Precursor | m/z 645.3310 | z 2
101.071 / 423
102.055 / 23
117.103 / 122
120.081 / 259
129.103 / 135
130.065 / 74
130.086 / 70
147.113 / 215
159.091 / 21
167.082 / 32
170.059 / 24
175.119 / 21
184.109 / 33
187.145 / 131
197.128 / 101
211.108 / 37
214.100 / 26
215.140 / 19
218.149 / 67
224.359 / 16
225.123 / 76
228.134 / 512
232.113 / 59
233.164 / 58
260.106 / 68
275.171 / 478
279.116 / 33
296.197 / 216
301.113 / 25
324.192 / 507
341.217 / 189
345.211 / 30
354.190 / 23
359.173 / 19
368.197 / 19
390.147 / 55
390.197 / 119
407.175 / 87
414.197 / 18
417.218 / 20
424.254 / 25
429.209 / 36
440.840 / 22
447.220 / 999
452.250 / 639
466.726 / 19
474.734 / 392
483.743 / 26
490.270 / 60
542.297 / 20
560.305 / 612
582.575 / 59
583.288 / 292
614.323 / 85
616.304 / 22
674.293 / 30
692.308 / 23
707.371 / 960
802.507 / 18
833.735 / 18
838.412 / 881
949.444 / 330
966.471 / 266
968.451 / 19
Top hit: [Gln->pyro-Glu]-QLVQMFIGDGAK (0.99)
Chemical formula: C58H92N14O17S
Calculated monoisotopic mass: 1288.6486 Da
Bond coverage: 10 of 11
Source protein: 26S proteasome regulatory subunit 6A (PSMC3, P17980)
Residues: 255-266
Observed mass: 1288.647 Da
Order not fixed by the main ion series: Q1-L2
Fragment assignments:
101.071 / 423 "Imm-Q"
102.055 / 23 "unassigned"
117.103 / 122 "unassigned"
120.081 / 259 "Imm-F"
129.103 / 135 "y1-H2O"
130.065 / 74 "unassigned"
130.086 / 70 "y1-NH3"
147.113 / 215 "y1"
159.091 / 21 "unassigned"
167.082 / 32 "unassigned"
170.059 / 24 "unassigned"
175.119 / 21 "unassigned"
184.109 / 33 "unassigned"
187.145 / 131 "unassigned"
197.128 / 101 "a2"
211.108 / 37 "unassigned"
214.100 / 26 "unassigned"
215.140 / 19 "unassigned"
218.149 / 67 "y2"
224.359 / 16 "unassigned"
225.123 / 76 "b2"
228.134 / 512 "internal-VQ"
232.113 / 59 "internal-QM-CO"
233.164 / 58 "unassigned"
260.106 / 68 "internal-QM"
275.171 / 478 "y3"
279.116 / 33 "internal-MF"
296.197 / 216 "a3"
301.113 / 25 "internal-GDGA"
324.192 / 507 "b3"
341.217 / 189 "internal-LVQ"
345.211 / 30 "unassigned"
354.190 / 23 "y7++"
359.173 / 19 "internal-VQM"
368.197 / 19 "unassigned"
390.147 / 55 "unassigned"
390.197 / 119 "y4"
407.175 / 87 "internal-QMF"
414.197 / 18 "unassigned"
417.218 / 20 "unassigned"
424.254 / 25 "a4"
429.209 / 36 "y5-H2O"
440.840 / 22 "unassigned"
447.220 / 999 "y5"
452.250 / 639 "b4"
466.726 / 19 "unassigned"
474.734 / 392 "y9-H2O++"
483.743 / 26 "y9++"
490.270 / 60 "unassigned"
542.297 / 20 "y6-H2O"
560.305 / 612 "y6"
582.575 / 59 "unassigned"
583.288 / 292 "b5"
614.323 / 85 "unassigned"
616.304 / 22 "unassigned"
674.293 / 30 "unassigned"
692.308 / 23 "unassigned"
707.371 / 960 "y7"
802.507 / 18 "unassigned"
833.735 / 18 "unassigned"
838.412 / 881 "y8"
949.444 / 330 "y9-NH3"
966.471 / 266 "y9"
968.451 / 19 "unassigned"

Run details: Species: Homo sapiens. Recorded for this sample: run type: fraction series; strain: Hep3B; material: cells; health: hepatocellular carcinoma; method: Q Exactive, data-dependent LC-MS/MS; fraction: fraction 15. Fragmentation type: HCD.